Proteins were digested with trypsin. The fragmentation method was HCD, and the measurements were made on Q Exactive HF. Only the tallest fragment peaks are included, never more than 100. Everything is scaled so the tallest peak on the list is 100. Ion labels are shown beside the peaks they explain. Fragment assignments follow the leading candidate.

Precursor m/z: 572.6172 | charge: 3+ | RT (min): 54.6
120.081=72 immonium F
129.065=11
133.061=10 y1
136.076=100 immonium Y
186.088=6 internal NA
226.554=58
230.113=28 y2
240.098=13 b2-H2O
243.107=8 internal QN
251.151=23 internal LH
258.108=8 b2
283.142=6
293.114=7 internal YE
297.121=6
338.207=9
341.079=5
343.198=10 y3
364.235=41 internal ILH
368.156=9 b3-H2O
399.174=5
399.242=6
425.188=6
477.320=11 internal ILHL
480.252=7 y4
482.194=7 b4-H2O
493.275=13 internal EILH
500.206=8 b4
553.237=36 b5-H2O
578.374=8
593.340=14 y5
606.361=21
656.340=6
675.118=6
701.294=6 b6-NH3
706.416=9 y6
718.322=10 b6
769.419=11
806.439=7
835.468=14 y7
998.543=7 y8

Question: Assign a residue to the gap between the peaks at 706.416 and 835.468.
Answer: A gap of 129.052 fits glutamate (E), residue mass 129.043.

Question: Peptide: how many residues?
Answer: 14 residues long.

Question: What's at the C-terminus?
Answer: Residue: asparagine (N).

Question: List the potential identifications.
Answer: EQQNAFYEILHLPN (0.99)